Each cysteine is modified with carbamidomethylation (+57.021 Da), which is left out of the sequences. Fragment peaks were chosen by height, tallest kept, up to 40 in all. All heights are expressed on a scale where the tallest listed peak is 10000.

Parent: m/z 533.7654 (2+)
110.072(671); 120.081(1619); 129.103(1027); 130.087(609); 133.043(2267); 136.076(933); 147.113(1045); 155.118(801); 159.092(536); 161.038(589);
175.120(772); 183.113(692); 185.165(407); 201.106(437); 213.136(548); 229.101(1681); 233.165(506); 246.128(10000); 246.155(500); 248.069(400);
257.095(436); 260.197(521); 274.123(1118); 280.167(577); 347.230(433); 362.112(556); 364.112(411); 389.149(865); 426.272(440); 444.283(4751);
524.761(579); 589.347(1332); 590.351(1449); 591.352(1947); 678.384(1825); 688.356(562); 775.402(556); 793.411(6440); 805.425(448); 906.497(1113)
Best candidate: CLDSFPSLK (confidence 99%)
Modified residues: only the fixed ones; Theoretical neutral mass: 1065.5165 Da; Explained intensity: 71%; Bond coverage: 8 of 8; Measured neutral mass: 1065.516 Da; Peptide ends: one end was not made by the enzyme; Stretches of unproven order: none
Fragment annotation:
120.081  immonium F
129.103  y1-H2O+
130.087  y1-NH3+
133.043  a1+
147.113  y1+
246.128  a2+
260.197  y2+
274.123  b2+
347.230  y3+
389.149  b3+
426.272  y4-H2O+
444.283  y4+
524.761  parent-H2O++
591.352  y5+
678.384  y6+
775.402  y7-H2O+
793.411  y7+
906.497  y8+

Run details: The analysed material came from Danio rerio. The sample: material: gastrointestinal tract. Peptides were generated by digestion with trypsin. MS instrument: Q Exactive HF | fragmentation: HCD.